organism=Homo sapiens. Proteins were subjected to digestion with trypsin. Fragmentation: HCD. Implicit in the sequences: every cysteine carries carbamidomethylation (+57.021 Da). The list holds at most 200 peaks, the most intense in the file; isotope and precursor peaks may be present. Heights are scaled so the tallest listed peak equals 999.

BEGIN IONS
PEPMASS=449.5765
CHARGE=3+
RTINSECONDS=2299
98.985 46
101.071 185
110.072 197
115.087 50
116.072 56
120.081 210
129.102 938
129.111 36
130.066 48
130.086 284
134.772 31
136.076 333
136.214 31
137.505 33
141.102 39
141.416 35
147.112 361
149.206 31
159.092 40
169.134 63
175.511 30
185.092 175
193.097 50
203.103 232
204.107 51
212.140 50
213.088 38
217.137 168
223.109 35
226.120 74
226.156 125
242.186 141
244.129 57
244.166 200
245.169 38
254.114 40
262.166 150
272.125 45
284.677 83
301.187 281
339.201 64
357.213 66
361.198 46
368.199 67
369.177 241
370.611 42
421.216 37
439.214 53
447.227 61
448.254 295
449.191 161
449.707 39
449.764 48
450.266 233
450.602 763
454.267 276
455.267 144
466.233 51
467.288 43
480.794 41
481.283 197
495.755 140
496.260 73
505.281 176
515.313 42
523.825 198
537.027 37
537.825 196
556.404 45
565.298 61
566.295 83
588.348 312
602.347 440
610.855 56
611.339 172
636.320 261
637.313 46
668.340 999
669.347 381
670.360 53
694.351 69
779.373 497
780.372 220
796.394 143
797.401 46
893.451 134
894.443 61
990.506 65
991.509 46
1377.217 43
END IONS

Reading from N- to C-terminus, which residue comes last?
Lysine, symbol K.

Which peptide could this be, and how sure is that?
* LKDPPQGYFGPK: 99%

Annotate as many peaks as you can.
147.112,y1
244.166,y2
301.187,y3
668.340,y6
796.394,y7
893.451,y8
447.227,y8^2
990.506,y9
495.755,y9^2
242.186,b2
357.213,b3
454.267,b4
129.102,y1-18
130.086,y1-17
226.156,y2-18
779.373,y7-17
339.201,b3-18
185.092,DP-28 internal
213.088,DP internal
226.120,PQ internal
244.129,KD internal
101.071,Q immonium
120.081,F immonium
136.076,Y immonium
245.169,y2+i
455.267,b4+i
496.260,y9^2+i
669.347,y6+i
780.372,y7-17+i
797.401,y7+i
991.509,y9+i

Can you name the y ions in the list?
y1, y2, y3, y6, y7, y8 and y9.

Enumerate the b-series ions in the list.
b2, b3 and b4.

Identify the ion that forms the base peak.
That's y6 at m/z 668.340, in other words the last 6 residues (GYFGPK), charge 1+.

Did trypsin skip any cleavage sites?
1, namely after K2.